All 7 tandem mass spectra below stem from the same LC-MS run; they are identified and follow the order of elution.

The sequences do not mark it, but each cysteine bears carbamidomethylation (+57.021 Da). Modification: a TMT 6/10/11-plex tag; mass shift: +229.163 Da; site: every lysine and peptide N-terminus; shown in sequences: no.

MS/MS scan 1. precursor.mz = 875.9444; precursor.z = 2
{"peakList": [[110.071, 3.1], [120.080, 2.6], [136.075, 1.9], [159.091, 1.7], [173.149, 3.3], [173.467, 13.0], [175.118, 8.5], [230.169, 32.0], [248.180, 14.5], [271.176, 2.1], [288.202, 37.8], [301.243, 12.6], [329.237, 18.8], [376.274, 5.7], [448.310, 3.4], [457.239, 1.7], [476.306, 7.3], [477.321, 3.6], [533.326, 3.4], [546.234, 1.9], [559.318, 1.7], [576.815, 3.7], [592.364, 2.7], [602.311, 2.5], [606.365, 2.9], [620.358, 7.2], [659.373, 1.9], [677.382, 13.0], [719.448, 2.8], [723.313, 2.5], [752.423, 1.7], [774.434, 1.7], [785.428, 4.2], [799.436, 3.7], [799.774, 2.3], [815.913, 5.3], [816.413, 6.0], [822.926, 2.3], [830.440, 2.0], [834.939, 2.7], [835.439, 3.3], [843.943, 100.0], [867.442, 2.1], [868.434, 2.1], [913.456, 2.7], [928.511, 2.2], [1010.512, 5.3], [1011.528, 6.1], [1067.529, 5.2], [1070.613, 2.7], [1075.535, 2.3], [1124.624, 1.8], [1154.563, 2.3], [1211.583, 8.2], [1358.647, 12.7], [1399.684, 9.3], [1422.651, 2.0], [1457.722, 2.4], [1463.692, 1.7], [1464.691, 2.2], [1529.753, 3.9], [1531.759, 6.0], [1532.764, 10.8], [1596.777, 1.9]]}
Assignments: 120.08: immonium F | 175.12: y1+ | 230.17: whole tag | 271.18: y2-NH3+ | 288.20: y2+ | 301.24: a1+ | 329.24: b1+ | 448.31: a2+ | 476.31: b2+ | 533.33: b3+ | 546.23: y4-NH3+ | 592.36: a4+ | 620.36: b4+ | 659.37: b5-H2O+ | 677.38: b5+ | 774.43: b6+ | 843.94: precursor-CH4SO++ | 913.46: y8-CH4SO+ | 928.51: b8+ | 1010.51: y9-CH4SO+ | 1067.53: y10-CH4SO+ | 1075.54: b9+ | 1124.62: b10-CH4SO+ | 1154.56: y11-CH4SO+ | 1211.58: y12-CH4SO+ | 1358.65: y13-CH4SO+ | 1399.68: b12-CH4SO+ | 1422.65: y13+ | 1463.69: b12+ | 1464.69: b12+ 13C
Suggested sequence: VFGSGPPGM(+15.99)ICDLR
Estimated confidence: 99%
PTMs: oxidation on M9
Bonds covered: 10 of 13
Order not shown by the fragments: P7-G8, I10-D12

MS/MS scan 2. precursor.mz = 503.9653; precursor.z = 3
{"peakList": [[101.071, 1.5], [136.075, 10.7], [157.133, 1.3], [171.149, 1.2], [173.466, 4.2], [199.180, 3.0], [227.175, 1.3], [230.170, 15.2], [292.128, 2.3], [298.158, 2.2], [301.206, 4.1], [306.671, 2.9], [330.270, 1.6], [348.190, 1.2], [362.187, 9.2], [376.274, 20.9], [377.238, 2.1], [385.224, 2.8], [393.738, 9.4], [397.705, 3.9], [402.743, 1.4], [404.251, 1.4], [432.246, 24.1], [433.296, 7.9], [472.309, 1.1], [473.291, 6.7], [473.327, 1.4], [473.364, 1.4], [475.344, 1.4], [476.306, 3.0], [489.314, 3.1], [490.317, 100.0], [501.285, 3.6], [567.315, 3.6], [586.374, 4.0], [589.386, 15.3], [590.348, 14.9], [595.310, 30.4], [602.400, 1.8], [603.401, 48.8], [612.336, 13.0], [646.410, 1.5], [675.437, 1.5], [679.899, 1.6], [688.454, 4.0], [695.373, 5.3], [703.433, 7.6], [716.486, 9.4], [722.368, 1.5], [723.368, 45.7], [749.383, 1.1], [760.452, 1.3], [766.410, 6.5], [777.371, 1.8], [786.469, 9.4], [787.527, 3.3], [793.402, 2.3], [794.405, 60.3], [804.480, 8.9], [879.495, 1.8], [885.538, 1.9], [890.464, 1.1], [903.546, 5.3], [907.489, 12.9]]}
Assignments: 101.07: immonium Q | 136.08: immonium Y | 199.18: LL-CO internal | 227.18: LL internal | 230.17: whole tag | 292.13: YQ internal | 301.21: b1+ | 376.27: y1+ | 404.25: a2+ | 432.25: b2+ | 472.31: y2-H2O+ | 473.29: y2-NH3+ | 490.32: y2+ | 567.32: a3+ | 586.37: y3-NH3+ | 595.31: b3+ | 603.40: y3+ | 695.37: a4+ | 716.49: y4+ | 723.37: b4+ | 766.41: a5+ | 777.37: b5-NH3+ | 787.53: y5+ | 794.41: b5+ | 879.50: a6+ | 890.46: b6-NH3+ | 907.49: b6+
Suggested sequence: AMYQALLNK
Estimated confidence: 99%
PTMs: only the fixed ones
Bonds covered: 8 of 8
Order not shown by the fragments: none

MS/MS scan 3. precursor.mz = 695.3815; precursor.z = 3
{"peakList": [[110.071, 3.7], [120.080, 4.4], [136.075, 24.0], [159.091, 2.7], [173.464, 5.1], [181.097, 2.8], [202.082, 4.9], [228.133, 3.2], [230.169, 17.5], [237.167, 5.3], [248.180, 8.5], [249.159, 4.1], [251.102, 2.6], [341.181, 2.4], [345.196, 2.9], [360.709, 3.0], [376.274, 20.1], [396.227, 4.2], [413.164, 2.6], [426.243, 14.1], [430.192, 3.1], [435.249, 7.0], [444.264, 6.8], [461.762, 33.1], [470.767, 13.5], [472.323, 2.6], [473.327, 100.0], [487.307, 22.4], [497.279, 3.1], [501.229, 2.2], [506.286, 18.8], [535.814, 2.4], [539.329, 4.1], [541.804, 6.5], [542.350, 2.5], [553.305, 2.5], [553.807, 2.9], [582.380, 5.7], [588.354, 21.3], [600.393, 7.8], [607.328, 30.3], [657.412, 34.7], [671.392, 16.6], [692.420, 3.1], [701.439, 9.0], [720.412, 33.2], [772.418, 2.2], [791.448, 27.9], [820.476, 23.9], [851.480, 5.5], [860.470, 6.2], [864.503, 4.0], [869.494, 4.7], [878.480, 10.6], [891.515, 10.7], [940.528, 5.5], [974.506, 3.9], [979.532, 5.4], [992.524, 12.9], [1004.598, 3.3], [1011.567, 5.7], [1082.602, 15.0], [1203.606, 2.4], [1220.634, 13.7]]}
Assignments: 136.08: immonium Y | 202.08: SN internal | 228.13: NL internal | 230.17: whole tag | 237.17: y2++ | 345.20: b1+ | 376.27: y1+ | 430.19: SNLD internal | 444.26: b2+ | 473.33: y2+ | 588.35: y3+ | 607.33: b3+ | 692.42: a4+ | 701.44: y4+ | 720.41: b4+ | 791.45: b5+ | 860.47: b6-H2O+ | 864.50: y5+ | 878.48: b6+ | 974.51: b7-H2O+ | 979.53: y6+ | 992.52: b7+ | 1203.61: b9-NH3+ | 1220.63: b9+
Suggested sequence: DVYIASNLDYIDPK
Estimated confidence: 99%
PTMs: only the fixed ones
Bonds covered: 13 of 13
Order not shown by the fragments: none

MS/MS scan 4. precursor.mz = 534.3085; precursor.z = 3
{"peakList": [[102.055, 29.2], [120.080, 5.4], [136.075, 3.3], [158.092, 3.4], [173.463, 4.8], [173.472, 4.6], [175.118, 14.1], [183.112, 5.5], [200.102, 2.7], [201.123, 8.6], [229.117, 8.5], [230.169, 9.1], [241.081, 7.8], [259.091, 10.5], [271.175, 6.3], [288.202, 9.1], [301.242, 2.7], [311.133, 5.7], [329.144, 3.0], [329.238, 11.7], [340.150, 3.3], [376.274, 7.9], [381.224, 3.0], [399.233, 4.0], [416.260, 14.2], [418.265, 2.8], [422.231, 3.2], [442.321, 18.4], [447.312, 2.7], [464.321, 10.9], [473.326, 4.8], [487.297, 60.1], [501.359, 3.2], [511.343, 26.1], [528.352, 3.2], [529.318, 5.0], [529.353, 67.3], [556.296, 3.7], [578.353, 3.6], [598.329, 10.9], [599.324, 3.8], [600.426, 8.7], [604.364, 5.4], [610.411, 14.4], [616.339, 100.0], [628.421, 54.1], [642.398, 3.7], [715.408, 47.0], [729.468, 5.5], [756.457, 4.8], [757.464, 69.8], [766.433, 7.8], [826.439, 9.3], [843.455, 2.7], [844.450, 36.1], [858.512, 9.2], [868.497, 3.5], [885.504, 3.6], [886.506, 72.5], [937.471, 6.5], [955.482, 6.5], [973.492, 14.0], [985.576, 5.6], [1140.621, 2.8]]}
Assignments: 102.06: immonium E | 158.09: y1-NH3+ | 175.12: y1+ | 183.11: LS-H2O internal | 200.10: AQ internal | 201.12: LS internal | 229.12: VE internal | 230.17: whole tag | 241.08: EE-H2O internal | 259.09: EE internal | 271.18: y2-NH3+ | 288.20: y2+ | 301.24: a1+ | 311.13: EAQ-H2O internal | 329.14: EAQ internal | 329.24: b1+ | 399.23: y3-NH3+ | 416.26: y3+ | 442.32: b2+ | 487.30: y4+ | 501.36: a3+ | 511.34: b3-H2O+ | 529.35: b3+ | 598.33: y5-H2O+ | 600.43: a4+ | 610.41: b4-H2O+ | 616.34: y5+ | 628.42: b4+ | 715.41: y6+ | 729.47: a5+ | 757.46: b5+ | 826.44: y7-H2O+ | 844.45: y7+ | 858.51: a6+ | 868.50: b6-H2O+ | 886.51: b6+ | 955.48: y8-H2O+ | 973.49: y8+ | 985.58: b7+
Suggested sequence: VLSVEEVEAQLR
Estimated confidence: 99%
PTMs: only the fixed ones
Bonds covered: 11 of 11
Order not shown by the fragments: none

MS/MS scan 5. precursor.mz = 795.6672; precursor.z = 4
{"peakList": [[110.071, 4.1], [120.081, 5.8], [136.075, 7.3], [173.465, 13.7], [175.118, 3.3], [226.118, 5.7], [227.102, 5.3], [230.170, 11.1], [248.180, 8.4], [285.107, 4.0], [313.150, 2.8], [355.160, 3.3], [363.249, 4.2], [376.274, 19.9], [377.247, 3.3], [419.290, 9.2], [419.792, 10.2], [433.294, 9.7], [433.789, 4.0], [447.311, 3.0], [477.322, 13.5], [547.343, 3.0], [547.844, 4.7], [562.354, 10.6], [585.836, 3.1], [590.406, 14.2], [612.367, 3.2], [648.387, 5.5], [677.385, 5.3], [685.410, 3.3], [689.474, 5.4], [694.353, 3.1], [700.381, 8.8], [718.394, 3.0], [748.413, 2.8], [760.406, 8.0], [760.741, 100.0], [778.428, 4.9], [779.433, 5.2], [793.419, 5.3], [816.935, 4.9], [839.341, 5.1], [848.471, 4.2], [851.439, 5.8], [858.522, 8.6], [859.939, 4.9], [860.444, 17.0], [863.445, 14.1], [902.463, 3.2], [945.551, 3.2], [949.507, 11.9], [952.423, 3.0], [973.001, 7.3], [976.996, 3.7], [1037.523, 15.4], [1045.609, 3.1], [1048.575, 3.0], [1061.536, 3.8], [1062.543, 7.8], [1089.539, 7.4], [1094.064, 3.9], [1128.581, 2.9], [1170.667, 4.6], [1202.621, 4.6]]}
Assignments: 136.08: immonium Y | 230.17: whole tag | 376.27: y1+ | 433.29: y2+ | 585.84: y9++ | 648.39: y4+ | 700.38: b5+ | 858.52: y6+ | 863.45: b6+ | 945.55: y7+ | 1089.54: b8+ | 1170.67: y9+ | 1202.62: b9+
Suggested sequence: QGGVEYPELITTDVYDPQSPLNTGK
Estimated confidence: 90%
PTMs: only the fixed ones
Bonds covered: 10 of 24
Order not shown by the fragments: Q1-E5, P7-E8, I10-D16, P17-Q18, P20-L21, N22-T23

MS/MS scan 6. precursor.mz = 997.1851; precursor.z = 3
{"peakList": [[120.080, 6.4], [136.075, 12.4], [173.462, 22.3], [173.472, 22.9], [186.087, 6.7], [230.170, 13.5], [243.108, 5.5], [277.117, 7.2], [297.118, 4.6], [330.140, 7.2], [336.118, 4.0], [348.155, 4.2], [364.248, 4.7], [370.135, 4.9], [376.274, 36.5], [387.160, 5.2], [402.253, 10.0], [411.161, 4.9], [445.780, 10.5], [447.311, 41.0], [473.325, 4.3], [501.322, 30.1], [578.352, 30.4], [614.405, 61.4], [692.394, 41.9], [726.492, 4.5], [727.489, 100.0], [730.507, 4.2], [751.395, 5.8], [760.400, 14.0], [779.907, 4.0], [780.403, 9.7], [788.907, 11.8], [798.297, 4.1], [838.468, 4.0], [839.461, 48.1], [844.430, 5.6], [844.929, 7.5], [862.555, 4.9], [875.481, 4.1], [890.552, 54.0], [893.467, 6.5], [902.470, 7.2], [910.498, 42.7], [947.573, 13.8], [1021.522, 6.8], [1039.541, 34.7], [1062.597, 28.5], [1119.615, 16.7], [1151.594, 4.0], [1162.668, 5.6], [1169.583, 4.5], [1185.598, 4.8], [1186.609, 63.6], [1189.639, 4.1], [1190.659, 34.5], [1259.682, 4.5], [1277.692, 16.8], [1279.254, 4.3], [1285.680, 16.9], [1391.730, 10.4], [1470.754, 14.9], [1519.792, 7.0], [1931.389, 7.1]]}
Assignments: 120.08: immonium F | 136.08: immonium Y | 186.09: QG internal | 230.17: whole tag | 243.11: NQ internal | 277.12: FE internal | 330.14: SNQ internal | 336.12: YGD internal | 348.16: FEA internal | 376.27: y1+ | 387.16: SNQG internal | 402.25: b2+ | 447.31: y2+ | 473.33: a3+ | 501.32: b3+ | 578.35: y3+ | 614.41: b4+ | 692.39: y4+ | 727.49: b5+ | 839.46: y5+ | 862.56: a6+ | 890.55: b6+ | 893.47: y6-NH3+ | 910.50: y6+ | 947.57: b7+ | 1021.52: y7-H2O+ | 1039.54: y7+ | 1062.60: b8+ | 1119.62: b9+ | 1162.67: a10+ | 1169.58: y8-NH3+ | 1186.61: y8+ | 1190.66: b10+ | 1259.68: b11-H2O+ | 1277.69: b11+ | 1285.68: y9+ | 1391.73: b12+ | 1470.75: y11+ | 1519.79: b13+
Suggested sequence: ATVILYGDGASNQGQVFEAFNMAK
Estimated confidence: 99%
PTMs: only the fixed ones
Bonds covered: 21 of 23
Order not shown by the fragments: A1-T2, G14-Q15

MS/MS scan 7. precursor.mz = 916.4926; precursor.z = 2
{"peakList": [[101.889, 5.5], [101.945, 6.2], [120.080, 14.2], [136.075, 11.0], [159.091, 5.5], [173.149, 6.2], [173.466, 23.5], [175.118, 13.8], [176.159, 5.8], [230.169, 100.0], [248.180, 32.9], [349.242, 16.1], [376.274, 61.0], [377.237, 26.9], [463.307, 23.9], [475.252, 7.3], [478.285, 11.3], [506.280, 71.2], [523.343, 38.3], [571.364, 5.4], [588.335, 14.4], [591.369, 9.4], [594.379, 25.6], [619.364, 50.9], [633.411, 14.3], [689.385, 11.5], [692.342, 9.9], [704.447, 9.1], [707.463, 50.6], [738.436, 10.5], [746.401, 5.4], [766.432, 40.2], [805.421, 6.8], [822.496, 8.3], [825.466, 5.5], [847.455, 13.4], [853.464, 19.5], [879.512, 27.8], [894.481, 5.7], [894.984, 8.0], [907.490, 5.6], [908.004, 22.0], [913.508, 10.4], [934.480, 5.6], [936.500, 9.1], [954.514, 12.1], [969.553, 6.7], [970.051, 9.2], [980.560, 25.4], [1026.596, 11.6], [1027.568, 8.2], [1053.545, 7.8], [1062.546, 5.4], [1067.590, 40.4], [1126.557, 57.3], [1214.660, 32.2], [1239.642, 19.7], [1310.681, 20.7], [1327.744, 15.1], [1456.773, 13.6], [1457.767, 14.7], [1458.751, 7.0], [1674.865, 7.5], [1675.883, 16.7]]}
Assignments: 120.08: immonium F | 136.08: immonium Y | 175.12: y1+ | 230.17: whole tag | 349.24: a1+ | 377.24: b1+ | 692.34: b4+ | 805.42: b5+ | 907.49: precursor-H2O++ | 934.48: b6-H2O+ | 1027.57: y9+ | 1053.55: b7+
Suggested sequence: FGEEIFTIGGTYLR
Estimated confidence: 85%
PTMs: only the fixed ones
Bonds covered: 5 of 13
Order not shown by the fragments: G2-E4, F6-T7, I8-L13

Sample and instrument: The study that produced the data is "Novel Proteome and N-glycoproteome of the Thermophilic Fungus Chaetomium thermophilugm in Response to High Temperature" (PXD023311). The analysed material came from Thermochaetoides thermophila. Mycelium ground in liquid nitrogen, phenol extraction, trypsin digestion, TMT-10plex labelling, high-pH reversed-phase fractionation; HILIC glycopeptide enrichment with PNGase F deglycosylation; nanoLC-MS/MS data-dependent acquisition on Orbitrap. Recorded for this sample: strain: CGMCC 3.17990; material: mycelium; medium: CCM medium; time: 3 days growth; temperature: 30, 50 and 55 °C mixed in one TMT set; fraction: 14. The digesting enzyme was trypsin. How were the spectra acquired? On Q Exactive Plus, using HCD.